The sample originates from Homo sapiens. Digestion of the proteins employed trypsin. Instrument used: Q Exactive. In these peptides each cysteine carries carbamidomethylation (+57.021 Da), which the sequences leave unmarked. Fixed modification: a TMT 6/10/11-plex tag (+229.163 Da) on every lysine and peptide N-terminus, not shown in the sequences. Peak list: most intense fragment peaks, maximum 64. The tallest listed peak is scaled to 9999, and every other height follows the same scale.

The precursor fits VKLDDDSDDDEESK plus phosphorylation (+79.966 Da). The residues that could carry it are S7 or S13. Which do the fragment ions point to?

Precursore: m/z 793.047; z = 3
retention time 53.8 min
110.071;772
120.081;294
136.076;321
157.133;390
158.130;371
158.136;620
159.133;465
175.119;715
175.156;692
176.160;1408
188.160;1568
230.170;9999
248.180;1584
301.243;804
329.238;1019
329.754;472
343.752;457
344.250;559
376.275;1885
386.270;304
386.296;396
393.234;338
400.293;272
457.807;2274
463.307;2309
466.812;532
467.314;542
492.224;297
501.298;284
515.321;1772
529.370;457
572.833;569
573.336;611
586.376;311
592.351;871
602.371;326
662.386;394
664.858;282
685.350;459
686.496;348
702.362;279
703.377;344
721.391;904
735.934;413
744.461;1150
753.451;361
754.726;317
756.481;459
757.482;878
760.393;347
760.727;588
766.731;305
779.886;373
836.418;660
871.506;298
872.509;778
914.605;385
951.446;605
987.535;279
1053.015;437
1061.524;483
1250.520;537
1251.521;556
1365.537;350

The signal assigned to y2 at 463.307, y3 at 592.351 and y4 at 721.391 is compatible with S7 and not with S13. The modification lies on S7, hence VKLDDDS(ph)DDDEESK.

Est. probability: 0.99
Assigned peaks: whole tag 230.170, y2 463.307, b4(2+) 457.807, y1 376.275, b5(2+) 515.321, b1 329.238, y4 721.391, y3 592.351, a1 301.243, y5 836.418, b6(2+) 13C 573.336, y6 951.446, precursor-98(3+) 13C 760.727, b6(2+) 572.833, y9-98 13C 1251.521, y9-98 1250.520, b2(2+) 343.752, b4 914.605, b10-98(2+) 779.886, y10-98 1365.537, b2 686.496, precursor-98(3+) 760.393, y4-18 703.377, int. KLD 586.376, b8-98(2+) 664.858, b3(2+) 400.293